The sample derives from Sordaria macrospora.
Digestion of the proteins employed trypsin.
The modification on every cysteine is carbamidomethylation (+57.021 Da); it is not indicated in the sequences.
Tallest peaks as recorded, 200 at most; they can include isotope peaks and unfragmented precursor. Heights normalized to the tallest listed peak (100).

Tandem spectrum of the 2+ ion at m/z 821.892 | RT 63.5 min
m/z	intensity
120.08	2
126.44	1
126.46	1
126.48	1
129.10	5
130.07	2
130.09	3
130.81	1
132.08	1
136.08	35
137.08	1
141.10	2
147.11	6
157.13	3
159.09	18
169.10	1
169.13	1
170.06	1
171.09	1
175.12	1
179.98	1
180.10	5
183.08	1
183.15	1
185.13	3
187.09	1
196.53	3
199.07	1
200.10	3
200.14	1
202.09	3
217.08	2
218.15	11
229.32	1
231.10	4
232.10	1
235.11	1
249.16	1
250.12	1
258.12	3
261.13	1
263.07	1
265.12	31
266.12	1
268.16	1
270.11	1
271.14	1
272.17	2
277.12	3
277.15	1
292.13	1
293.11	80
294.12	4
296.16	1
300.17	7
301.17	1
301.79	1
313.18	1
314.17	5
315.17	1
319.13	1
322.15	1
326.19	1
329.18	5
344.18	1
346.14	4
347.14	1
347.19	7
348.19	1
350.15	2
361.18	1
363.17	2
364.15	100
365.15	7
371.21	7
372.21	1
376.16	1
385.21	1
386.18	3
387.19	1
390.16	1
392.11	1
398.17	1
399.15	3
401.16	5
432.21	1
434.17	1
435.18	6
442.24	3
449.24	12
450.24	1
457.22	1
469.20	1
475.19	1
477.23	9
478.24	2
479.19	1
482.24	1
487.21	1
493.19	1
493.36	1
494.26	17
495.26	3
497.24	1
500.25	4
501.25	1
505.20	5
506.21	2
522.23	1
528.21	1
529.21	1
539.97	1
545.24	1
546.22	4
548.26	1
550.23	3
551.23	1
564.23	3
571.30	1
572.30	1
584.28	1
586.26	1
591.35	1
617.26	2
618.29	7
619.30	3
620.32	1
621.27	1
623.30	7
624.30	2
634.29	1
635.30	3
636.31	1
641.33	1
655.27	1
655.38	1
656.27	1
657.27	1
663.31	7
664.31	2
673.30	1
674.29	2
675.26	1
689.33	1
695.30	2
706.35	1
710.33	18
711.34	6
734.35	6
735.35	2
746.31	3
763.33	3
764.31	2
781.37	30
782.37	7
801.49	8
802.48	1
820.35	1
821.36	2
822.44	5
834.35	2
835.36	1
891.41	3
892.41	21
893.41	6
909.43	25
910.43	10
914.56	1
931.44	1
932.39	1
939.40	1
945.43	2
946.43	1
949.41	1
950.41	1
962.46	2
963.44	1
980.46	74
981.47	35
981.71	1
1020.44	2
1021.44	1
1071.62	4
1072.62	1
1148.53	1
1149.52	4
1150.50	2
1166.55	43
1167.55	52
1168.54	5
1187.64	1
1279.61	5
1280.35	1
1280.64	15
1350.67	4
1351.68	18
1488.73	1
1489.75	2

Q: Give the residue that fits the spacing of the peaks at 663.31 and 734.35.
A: The spacing comes out at 71.04. That corresponds to alanine (A), residue mass 71.04.

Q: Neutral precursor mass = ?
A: Using (m/z − 1.00728) × 2, the mass is 1641.769 Da.

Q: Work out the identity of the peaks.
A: y1 +K at 147.11, y2 +A at 218.15, y3 +E at 347.19, y4 +F at 494.26, y5 +E at 623.30, y6 +S at 710.33, y7 +A at 781.37, y8 +Q at 909.43, y9 +A at 980.46, y10 +W at 1166.55, y12 +AL at 1350.67, b2 +YQ(+0.98) at 293.11, b3 +A at 364.15, b4 +L at 477.23, b5 +W at 663.31, b6 +A at 734.35, b10 at 1149.52, y1-H2O at 129.10, y1-NH3 at 130.09, y2-H2O at 200.14, y3-H2O at 329.18, y8-NH3 at 892.41, y9-H2O at 962.46, y9-NH3 at 963.44, y10-H2O at 1148.53, b3-H2O at 346.14, a2 at 265.12, a4 at 449.24, AL-CO internal at 157.13, AL internal at 185.13, SE-H2O internal at 199.07, AQ internal at 200.10, SE internal at 217.08, WA internal at 258.12, AQA internal at 271.14, LW-CO internal at 272.17, EF internal at 277.12, LW internal at 300.17, Q(+0.98)AL internal at 314.17, ALW internal at 371.21, WAQ internal at 386.18, ASEF internal at 435.18, ALWA internal at 442.24, WAQA internal at 457.22, SEFE internal at 493.19, Q(+0.98)ALW internal at 500.25, immonium F at 120.08, immonium Y at 136.08, immonium W at 159.09, immonium Y isotope at 137.08, a2 isotope at 266.12, b2 isotope at 294.12, LW internal isotope at 301.17, Q(+0.98)AL internal isotope at 315.17, b3-H2O isotope at 347.14, y3 isotope at 348.19, b3 isotope at 365.15, ALW internal isotope at 372.21, WAQ internal isotope at 387.19, a4 isotope at 450.24, b4 isotope at 478.24, y4 isotope at 495.26, y5 isotope at 624.30, b5 isotope at 664.31, y6 isotope at 711.34, b6 isotope at 735.35, y7 isotope at 782.37, y8-NH3 isotope at 893.41, y8 isotope at 910.43, y9 isotope at 981.47, y10 isotope at 1167.55

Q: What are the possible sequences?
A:
* YQ(+0.98)ALWAQASEFEAK - high, 99%

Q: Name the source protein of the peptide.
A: Fruit body lectin homologue (tap1, Q50IV4), residues 104 to 117.

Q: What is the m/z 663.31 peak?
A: m/z 663.31, ion b5, the first 5 residues (YQALW), charge 1+.

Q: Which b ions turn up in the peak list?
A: b2, b3, b4, b5, b6 and b10.

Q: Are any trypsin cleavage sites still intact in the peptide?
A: It has none.